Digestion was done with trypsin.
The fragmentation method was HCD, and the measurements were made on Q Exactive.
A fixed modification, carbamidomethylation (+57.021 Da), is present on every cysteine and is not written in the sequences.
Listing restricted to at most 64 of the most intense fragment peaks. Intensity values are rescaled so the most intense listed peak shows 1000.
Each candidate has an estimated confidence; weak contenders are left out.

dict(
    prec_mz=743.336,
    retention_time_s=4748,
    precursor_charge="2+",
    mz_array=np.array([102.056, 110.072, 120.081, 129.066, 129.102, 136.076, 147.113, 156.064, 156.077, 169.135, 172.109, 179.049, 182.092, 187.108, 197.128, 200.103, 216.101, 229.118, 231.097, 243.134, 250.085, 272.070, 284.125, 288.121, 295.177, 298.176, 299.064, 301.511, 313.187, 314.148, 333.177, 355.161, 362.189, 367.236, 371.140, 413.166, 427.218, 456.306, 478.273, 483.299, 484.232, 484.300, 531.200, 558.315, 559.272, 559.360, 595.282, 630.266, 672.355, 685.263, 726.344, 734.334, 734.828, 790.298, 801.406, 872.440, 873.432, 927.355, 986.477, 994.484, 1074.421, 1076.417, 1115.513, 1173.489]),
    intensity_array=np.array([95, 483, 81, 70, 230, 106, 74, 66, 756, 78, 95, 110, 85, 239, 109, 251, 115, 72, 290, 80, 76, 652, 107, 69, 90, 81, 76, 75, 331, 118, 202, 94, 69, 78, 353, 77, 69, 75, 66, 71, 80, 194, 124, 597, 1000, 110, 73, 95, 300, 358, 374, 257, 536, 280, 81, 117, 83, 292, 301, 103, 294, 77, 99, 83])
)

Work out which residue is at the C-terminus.
The residue is lysine (K).

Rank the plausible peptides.
[Gln->pyro-Glu]-QCVENAELPEGEK
Conf.: 90%

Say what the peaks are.
147.113 = y1; 333.177 = y3; 559.272 = y5; 672.355 = y6; 801.406 = y7; 872.440 = y8; 986.477 = y9; 1115.513 = y10; 272.070 = b2; 371.140 = b3; 685.263 = b6; 129.102 = y1-H2O; 734.334 = parent-H2O 2+; 734.828 = parent-NH3 2+; 284.125 = int. PEG; 413.166 = int. PEGE; 102.056 = immonium E

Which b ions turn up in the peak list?
b2, b3 and b6.

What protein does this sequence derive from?
26S proteasome non-ATPase regulatory subunit 1 (PSMD1, Q5F418, Gallus gallus), residues 111 to 123.

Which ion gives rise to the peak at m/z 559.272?
The signal at m/z 559.272 is annotated y5: the last 5 residues (PEGEK), charge 1+.

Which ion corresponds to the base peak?
The ion observed at m/z 559.272 is y5. It represents the last 5 residues (PEGEK), charge 1+.